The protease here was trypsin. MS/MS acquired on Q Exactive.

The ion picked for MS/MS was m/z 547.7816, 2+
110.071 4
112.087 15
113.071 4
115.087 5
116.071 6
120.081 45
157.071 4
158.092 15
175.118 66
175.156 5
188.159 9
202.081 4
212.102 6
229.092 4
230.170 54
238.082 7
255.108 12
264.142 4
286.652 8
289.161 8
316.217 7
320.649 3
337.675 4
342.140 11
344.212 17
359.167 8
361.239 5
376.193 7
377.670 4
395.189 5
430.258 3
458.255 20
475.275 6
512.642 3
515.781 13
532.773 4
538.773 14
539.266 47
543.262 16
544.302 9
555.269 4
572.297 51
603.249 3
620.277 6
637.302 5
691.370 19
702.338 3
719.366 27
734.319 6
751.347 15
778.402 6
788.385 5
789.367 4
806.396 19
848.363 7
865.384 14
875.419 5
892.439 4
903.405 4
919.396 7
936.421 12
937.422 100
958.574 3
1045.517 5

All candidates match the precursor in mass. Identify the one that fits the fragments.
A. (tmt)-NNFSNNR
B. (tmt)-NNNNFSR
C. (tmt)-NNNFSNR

Select C ((tmt)-NNNFSNR).

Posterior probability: 99%
Peak identities: y1 +R 175.118; y2 +N 289.161; y3 +S 376.193; y5 +NF 637.302; y6 +N 751.347; b1 +(tmt)-N 344.212; b2 +N 458.255; b3 +N 572.297; b4 +F 719.366; b5 +S 806.396; y1-NH3 158.092; y3-NH3 359.167; y5-NH3 620.277; y6-NH3 734.319; b3-NH3 555.269; b4-NH3 702.338; b5-H2O 788.385; b5-NH3 789.367; b6-NH3 903.405; a1 316.217; a2 430.258; a3 544.302; a4 691.370; a5 778.402; precursor-H2O 2+ 538.773; precursor-NH3 2+ 539.266; int SN 202.081; int NN 229.092; immonium R-NH3 112.087; immonium F 120.081; cleaved tag 230.170